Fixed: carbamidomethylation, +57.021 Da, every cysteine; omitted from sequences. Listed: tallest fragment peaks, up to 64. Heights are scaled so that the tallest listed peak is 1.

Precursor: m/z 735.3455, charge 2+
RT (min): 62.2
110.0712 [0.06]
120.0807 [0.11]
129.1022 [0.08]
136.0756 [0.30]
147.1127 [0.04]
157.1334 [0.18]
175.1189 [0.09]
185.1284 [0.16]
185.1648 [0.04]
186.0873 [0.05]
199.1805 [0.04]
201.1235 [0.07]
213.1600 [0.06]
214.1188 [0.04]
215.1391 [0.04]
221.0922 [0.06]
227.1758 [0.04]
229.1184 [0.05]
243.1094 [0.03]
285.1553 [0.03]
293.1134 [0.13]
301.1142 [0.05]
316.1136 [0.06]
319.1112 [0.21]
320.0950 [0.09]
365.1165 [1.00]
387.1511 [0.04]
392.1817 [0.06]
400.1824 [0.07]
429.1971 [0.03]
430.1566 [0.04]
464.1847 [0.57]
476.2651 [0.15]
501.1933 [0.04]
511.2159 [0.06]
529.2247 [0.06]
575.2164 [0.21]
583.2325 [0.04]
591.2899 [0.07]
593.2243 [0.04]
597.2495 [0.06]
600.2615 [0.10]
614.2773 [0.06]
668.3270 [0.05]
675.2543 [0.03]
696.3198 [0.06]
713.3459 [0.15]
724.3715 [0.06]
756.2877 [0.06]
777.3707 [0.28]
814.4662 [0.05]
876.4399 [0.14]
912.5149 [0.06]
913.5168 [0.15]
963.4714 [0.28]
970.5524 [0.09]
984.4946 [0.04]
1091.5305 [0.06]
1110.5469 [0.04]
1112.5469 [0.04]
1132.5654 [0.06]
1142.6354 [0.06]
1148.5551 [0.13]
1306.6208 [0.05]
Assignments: {"175.1189": "y1 +R", "476.2651": "y4 +GIM", "591.2899": "y5 +D", "777.3707": "y6 +W", "876.4399": "y7 +V", "963.4714": "y8 +S", "1091.5305": "y9 +Q", "1148.5551": "y10 +G", "1306.6208": "y12 +GT", "221.0922": "b2 +YG", "136.0756": "imm. Y"}
Hits:
- YGTGQSVWDGIMR [very high, 99%]
Calculated mass: 1468.6769 Da; Mass error: -0.3 ppm; Cleavages seen: 10 of 12; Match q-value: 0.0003; Precursor neutral mass: 1468.676 Da; Order not fixed by the main ion series: G10-M12

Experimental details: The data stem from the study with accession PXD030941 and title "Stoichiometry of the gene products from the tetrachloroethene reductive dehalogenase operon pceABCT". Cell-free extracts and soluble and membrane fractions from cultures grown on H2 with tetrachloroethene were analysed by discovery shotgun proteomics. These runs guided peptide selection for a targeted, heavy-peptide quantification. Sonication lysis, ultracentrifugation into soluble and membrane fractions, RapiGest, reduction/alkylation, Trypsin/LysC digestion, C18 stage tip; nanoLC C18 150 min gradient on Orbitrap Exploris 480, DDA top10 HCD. Protease for the digest: trypsin. The measurements were made on Orbitrap Exploris 480.